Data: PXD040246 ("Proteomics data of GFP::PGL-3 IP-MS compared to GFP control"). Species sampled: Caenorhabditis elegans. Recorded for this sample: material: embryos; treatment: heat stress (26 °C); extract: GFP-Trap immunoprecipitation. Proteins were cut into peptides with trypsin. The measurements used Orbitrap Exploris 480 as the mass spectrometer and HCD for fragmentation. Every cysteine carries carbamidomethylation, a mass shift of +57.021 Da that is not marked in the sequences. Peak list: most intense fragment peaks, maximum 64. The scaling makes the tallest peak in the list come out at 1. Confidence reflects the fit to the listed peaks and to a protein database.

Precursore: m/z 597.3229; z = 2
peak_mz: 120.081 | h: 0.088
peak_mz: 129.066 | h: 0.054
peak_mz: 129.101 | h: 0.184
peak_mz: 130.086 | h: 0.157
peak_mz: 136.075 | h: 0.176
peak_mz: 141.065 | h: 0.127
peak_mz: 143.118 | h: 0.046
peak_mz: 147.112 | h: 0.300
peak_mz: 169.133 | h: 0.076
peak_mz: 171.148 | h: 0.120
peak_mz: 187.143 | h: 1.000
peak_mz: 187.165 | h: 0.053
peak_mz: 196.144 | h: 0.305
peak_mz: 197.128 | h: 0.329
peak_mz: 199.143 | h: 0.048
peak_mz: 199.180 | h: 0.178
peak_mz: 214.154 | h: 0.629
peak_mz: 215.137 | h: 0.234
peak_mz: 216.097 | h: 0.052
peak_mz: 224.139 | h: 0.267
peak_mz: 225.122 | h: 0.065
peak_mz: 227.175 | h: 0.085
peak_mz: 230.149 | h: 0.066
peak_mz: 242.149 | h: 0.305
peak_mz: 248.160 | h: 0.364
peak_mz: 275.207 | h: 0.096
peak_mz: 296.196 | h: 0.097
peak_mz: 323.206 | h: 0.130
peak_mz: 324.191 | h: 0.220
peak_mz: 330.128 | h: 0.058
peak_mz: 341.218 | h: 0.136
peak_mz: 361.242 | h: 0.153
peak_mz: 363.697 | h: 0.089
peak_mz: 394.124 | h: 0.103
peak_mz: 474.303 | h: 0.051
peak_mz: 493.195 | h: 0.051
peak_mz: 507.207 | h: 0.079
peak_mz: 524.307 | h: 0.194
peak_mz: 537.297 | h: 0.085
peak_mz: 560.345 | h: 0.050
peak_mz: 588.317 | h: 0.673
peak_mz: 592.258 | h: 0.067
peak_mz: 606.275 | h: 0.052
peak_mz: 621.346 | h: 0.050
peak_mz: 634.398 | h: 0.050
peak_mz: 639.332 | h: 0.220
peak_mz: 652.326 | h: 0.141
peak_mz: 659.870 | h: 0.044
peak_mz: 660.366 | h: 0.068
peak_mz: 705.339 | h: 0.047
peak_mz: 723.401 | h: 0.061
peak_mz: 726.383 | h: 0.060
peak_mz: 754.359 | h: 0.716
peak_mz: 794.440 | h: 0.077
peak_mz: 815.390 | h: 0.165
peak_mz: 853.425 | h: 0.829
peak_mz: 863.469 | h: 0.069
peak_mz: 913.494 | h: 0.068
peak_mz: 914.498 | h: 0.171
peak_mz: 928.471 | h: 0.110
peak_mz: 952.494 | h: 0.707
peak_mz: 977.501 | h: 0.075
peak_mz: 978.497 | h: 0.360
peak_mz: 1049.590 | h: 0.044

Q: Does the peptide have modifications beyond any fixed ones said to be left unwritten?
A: No modification to report.

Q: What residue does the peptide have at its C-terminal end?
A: That is lysine (K).

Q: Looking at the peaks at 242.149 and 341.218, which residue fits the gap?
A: That is a gap of 99.069, so it matches valine (V) (residue mass 99.068).

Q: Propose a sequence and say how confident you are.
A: {"QLVVDDYLTK": "high, 99%"}

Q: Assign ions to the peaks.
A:
y1 147.112
y2 248.160
y3 361.242
y4 524.307
y5 639.332
y6 754.359
y7 853.425
y8 952.494
b2 242.149
b3 341.218
y1-H2O 129.101
y1-NH3 130.086
y2-H2O 230.149
b2-H2O 224.139
b2-NH3 225.122
b3-H2O 323.206
b3-NH3 324.191
b5-H2O 537.297
b6-H2O 652.326
b7-H2O 815.390
b8-H2O 928.471
a2 214.154
precursor-H2O++ 588.317
int(VV-CO) 171.148
int(LT-CO) 187.143
int(LT-H2O) 197.128
int(VV) 199.143
int(LT) 215.137
int(VDD) 330.128
int(DDY) 394.124
int(DDYL) 507.207
imm. Y 136.075

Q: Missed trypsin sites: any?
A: Count: 0.

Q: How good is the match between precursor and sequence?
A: The calculated m/z comes out at 597.3243, for an error of -2.3 ppm.

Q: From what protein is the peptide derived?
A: La-related protein 1 (larp-1, D5MCN2), residues 1121 to 1130.

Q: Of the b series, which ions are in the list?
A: b2 and b3.